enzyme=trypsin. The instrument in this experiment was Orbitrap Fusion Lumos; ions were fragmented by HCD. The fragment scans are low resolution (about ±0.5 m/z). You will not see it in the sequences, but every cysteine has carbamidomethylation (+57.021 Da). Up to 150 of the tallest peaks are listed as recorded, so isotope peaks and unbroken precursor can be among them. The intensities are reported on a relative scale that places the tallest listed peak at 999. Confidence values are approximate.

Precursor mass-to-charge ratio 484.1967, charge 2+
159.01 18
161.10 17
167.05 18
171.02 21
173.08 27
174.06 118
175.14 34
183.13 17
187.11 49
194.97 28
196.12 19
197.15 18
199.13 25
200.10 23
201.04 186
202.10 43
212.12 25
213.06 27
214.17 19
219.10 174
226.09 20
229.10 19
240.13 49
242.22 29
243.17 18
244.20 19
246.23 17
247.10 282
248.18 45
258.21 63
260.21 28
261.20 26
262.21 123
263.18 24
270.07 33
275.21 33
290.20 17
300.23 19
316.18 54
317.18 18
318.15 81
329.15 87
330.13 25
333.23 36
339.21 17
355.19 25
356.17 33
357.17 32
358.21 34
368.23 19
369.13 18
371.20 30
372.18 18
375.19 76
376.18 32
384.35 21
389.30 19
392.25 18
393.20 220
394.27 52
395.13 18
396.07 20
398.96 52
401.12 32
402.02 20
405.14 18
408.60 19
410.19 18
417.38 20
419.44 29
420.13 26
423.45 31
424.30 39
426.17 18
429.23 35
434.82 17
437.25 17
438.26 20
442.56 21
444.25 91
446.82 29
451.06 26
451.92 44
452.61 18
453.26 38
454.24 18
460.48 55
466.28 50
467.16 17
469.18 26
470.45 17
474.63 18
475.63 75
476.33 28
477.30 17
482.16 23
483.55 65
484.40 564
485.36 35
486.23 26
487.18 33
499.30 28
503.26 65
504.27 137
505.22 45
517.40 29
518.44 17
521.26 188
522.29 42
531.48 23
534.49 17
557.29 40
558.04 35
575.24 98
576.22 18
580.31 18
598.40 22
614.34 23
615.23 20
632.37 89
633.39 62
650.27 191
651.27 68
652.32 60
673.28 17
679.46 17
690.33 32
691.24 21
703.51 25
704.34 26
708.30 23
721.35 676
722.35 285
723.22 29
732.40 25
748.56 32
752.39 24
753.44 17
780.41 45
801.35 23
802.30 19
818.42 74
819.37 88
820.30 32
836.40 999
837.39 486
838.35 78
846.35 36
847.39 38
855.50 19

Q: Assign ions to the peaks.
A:
y2	262.21
y3	393.20
y4	521.26
y5	650.27
y6	721.35
y7	836.40
b2	247.10
b3	318.15
b5	575.24
y3-H2O	375.19
y4-H2O	503.26
y4-NH3	504.27
y5-H2O	632.37
y6-NH3	704.34
y7-NH3	819.37
a2	219.10
y3 13C	394.27
y4-NH3 13C	505.22
y4 13C	522.29
b5 13C	576.22
y5 13C	651.27
y6 13C	722.35
y7-NH3 13C	820.30
y7 13C	837.39

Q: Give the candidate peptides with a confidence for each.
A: MDAEQMDK
Probability correct: 99%
Runners-up: none in contention

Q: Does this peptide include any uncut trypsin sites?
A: No missed sites.

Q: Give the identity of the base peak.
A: The ion observed at m/z 836.40 is y7. It represents the last 7 residues (DAEQMDK), charge 1+.